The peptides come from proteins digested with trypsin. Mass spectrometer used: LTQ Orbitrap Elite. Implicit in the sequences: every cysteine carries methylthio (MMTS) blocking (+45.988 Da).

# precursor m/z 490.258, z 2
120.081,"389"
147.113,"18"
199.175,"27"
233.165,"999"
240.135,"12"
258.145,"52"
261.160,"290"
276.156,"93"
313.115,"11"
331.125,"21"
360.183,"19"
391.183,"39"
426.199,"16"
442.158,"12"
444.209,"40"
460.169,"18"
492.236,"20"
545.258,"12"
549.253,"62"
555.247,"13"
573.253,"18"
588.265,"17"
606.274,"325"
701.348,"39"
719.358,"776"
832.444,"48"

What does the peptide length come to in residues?
Number of residues: 9.

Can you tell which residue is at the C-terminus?
Lysine, symbol K.

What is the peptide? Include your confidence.
  FILGGTDEK (very strong)

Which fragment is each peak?
- 233.165: a2
- 719.358: y7
- 120.081: immonium F
- 606.274: y6
- 261.160: b2
- 276.156: y2
- 549.253: y5
- 258.145: y2-18
- 832.444: y8
- 701.348: y7-18
- 391.183: y3
- 331.125: int. GGTD
- 492.236: y4
- 360.183: y7(2+)
- 147.113: y1
- 588.265: y6-18

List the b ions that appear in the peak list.
b2.

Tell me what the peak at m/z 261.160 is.
The peak at m/z 261.160 is the ion b2, which here means the first 2 residues (FI), charge 1+.